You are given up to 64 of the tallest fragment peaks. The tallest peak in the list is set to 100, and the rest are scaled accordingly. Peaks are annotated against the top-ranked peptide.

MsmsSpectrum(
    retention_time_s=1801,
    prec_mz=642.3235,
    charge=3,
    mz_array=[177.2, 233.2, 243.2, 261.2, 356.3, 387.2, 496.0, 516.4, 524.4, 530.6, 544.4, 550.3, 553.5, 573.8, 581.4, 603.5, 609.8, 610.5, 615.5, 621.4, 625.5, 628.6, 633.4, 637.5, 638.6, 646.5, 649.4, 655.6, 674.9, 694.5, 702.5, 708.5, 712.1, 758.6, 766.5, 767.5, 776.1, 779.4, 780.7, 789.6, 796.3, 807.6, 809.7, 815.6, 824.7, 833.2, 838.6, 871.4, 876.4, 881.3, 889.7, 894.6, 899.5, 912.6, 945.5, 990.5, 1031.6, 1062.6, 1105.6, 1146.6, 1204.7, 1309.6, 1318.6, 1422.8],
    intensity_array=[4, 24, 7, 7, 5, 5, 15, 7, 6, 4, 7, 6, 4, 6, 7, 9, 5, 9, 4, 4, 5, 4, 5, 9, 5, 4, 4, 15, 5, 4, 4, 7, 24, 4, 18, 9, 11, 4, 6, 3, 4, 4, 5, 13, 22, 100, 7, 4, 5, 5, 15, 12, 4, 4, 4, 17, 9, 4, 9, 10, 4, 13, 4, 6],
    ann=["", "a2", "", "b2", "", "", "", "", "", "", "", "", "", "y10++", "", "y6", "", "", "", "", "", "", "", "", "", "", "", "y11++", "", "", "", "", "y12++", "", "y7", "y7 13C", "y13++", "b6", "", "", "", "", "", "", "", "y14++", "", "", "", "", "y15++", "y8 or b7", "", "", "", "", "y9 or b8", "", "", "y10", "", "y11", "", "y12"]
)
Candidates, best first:
1. FINQLYDHQYGAQSLK [near certain]
Mods: none
Calculated mass: 1923.9479 Da
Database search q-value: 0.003
Neutral mass: 1923.949 Da
Cleavage: one end was not made by the enzyme

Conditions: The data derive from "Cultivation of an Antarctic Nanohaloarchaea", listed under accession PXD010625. Recorded for this sample: run type: fraction series; organism: Candidatus Nanohaloarchaeum antarcticus with Halorubrum lacusprofundi (enrichment co-culture); material: cells (whole cell protein extract); extract: SDS-PAGE gel slice, in-gel trypsin digest; fraction: gel slice 52-95 kDa. Proteins were cut into peptides with trypsin. MS/MS acquired on Orbitrap Fusion Lumos. MS2 resolution: low (0.5 m/z tolerance).